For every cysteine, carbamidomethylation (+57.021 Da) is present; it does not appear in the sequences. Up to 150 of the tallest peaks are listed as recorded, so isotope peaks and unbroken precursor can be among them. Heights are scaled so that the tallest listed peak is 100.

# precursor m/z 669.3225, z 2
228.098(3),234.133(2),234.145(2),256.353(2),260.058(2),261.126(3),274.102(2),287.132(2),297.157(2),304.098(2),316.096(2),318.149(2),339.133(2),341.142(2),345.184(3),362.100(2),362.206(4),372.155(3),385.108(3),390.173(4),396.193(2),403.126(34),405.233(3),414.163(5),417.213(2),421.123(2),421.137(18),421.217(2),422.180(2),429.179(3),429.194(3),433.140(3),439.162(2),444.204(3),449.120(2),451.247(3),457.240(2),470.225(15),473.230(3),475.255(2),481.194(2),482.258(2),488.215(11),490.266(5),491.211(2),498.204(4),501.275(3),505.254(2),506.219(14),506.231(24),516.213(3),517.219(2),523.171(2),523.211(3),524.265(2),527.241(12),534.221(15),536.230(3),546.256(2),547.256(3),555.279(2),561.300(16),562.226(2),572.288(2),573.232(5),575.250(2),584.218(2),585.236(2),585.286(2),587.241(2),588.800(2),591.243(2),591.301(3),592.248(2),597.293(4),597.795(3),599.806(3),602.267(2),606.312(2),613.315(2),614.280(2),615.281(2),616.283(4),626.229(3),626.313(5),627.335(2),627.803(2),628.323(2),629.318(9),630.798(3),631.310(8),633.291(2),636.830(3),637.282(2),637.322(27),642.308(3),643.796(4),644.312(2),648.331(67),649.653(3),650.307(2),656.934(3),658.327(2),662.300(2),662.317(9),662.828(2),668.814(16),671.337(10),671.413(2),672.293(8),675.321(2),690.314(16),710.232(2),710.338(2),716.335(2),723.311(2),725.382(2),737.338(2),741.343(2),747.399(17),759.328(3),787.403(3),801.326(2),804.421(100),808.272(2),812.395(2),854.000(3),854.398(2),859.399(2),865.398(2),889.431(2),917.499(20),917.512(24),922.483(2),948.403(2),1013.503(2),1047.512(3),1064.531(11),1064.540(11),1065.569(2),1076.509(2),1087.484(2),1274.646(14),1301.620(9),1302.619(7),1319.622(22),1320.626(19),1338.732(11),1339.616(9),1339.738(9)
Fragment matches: 234.145 (y2+ +SK) | 362.206 (y3+ +Q) | 490.266 (y4+ +Q) | 561.300 (y5+ +A) | 648.331 (y6+ +S) | 747.399 (y7+ +V) | 804.421 (y8+ +G) | 917.499 (y9+ +I) | 1064.540 (y10+ +M(ox)) | 597.293 (y11++ +E) | 274.102 (b3+ +GSE) | 421.137 (b4+ +M(ox)) | 534.221 (b5+ +I) | 591.243 (b6+ +G) | 690.314 (b7+ +V) | 473.230 (y4-NH3+) | 631.310 (y6-NH3+) | 787.403 (y8-NH3+) | 1047.512 (y10-NH3+) | 524.265 (y10-NH3++) | 403.126 (b4-H2O+) | 470.225 (b5-CH4SO+) | 516.213 (b5-H2O+) | 573.232 (b6-H2O+) | 626.313 (b7-CH4SO+) | 672.293 (b7-H2O+) | 759.328 (b8-H2O+) | 1087.484 (b11-NH3+) | 506.231 (a5+) | 662.317 (a7+) | 637.322 (precursor-CH4SO++) | 261.126 (internal M(ox)I) | 287.132 (internal SAQ) | 318.149 (internal M(ox)IG) | 417.213 (internal M(ox)IGV) | 597.795 (y11++ 13C)
Top candidate: GSEM(ox)IGVSAQQSK, probability 99%
PTMs: oxidation on M4 | Monoisotopic mass: 1336.6293 Da | Error: +0.9 ppm | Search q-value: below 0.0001 | Precursor neutral mass: 1336.630 Da

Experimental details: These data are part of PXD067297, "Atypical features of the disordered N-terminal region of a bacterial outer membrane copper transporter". The sample is from Caulobacter vibrioides NA1000. Sample details: strain: NA1000; medium: PYE. Cleaved with trypsin. Data were collected on timsTOF Pro.